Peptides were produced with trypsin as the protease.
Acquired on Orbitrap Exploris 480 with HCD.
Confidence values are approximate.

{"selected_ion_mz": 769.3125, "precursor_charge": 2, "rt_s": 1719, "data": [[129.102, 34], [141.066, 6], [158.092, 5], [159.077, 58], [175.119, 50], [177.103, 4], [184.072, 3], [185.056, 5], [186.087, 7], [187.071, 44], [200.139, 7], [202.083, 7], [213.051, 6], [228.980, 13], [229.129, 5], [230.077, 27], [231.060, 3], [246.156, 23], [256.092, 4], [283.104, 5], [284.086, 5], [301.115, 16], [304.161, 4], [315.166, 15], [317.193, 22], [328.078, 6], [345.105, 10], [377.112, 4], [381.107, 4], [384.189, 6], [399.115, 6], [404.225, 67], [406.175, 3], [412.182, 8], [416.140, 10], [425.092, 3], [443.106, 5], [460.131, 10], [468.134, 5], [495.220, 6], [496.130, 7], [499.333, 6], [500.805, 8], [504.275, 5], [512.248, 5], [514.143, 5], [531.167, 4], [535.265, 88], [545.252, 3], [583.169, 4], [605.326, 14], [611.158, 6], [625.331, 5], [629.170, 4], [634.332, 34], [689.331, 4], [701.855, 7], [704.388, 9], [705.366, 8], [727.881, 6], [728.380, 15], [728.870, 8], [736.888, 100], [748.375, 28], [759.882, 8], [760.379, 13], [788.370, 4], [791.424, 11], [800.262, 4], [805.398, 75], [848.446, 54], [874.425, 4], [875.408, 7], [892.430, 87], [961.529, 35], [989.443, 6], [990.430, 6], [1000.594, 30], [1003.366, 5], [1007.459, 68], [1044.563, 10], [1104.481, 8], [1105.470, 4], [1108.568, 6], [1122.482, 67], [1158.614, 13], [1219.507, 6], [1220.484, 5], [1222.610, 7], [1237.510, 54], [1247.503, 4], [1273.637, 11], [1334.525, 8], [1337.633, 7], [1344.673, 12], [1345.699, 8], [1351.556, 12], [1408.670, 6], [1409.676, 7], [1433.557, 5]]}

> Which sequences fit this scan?
DANDDDSGNVMSAAR
Confidence: 99%

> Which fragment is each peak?
y1-17 158.09 | a2 159.08 | y1 175.12 | AN internal 186.09 | b2 187.07 | ND-28 internal 202.08 | y2-17 229.13 | ND internal 230.08 | DD internal 231.06 | y2 246.16 | b3-18 283.10 | b3-17 284.09 | b3 301.12 | y3 317.19 | NDD internal 345.11 | b4-17 399.12 | y4 404.23 | b4 416.14 | NDDD internal 460.13 | b5-17 514.14 | b5 531.17 | y5 535.27 | b6-17 629.17 | y6 634.33 | y7 748.38 | y8-17 788.37 | y8 805.40 | y9-18 874.43 | y9-17 875.41 | y9 892.43 | y10-18 989.44 | y10-17 990.43 | b10 1003.37 | y10 1007.46 | y11-18 1104.48 | y11 1122.48 | y12-18 1219.51 | y12-17 1220.48 | y12 1237.51 | y13-17 1334.53 | y13 1351.56
Likely interfering peptide: KADNM[Oxidation]IGSVTSIER (2+), giving b2 200.14 | y2 304.16 | b3 315.17 | y4 504.28 | y5 605.33 | b6 689.33 | y7 791.42 | y8 848.45 | y9 961.53 | y10 1108.57 | y11 1222.61 | y12 1337.63 | y13 1408.67